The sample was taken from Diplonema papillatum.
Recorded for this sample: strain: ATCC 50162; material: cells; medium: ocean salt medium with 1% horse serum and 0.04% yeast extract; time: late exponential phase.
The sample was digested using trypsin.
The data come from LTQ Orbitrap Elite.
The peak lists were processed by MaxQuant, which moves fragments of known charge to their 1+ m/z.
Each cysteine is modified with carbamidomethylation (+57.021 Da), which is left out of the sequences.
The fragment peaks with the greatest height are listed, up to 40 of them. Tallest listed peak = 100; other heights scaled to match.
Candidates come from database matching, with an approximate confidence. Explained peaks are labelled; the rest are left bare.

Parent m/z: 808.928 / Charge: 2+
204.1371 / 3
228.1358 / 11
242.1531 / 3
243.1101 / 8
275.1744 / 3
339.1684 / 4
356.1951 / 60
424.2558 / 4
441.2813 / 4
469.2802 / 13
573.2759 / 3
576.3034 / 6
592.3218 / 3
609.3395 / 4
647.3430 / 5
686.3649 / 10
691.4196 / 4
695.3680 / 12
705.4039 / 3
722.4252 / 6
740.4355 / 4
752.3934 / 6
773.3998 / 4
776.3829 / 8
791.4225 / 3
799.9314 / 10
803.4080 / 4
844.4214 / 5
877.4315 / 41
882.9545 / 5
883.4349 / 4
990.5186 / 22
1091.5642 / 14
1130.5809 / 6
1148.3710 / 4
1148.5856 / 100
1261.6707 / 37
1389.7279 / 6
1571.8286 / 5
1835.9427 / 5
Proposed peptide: no confident match